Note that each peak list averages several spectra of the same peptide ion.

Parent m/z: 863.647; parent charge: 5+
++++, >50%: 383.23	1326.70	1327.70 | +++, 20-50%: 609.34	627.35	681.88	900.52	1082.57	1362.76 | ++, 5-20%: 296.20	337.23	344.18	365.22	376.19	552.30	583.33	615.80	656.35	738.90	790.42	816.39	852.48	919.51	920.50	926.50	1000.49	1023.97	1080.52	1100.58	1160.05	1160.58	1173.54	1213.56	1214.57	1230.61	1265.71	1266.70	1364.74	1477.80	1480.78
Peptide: LTVEDLTGGNFTITN[Deamidated]GGVFGSLMSTPIIN[Deamidated]PPQSAILGMHAIK (speculative); alternatively LTVEDLTGGN[Deamidated]FTITN[Deamidated]GGVFGSLMSTPIINPPQSAILGMHAIK (speculative)
The fragments leave the site open.
Peak labels (first sequence): 681.88: y13 2+; 1362.76: y13; 1265.71: y12; 1230.61: b12-H2O; 852.48: y16 2+; 1477.80: y14; 296.20: b3-H2O; 1266.70: y12 isotope; 656.35: y6; 1000.49: b10

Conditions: The material is from Escherichia coli. Fragmentation = HCD.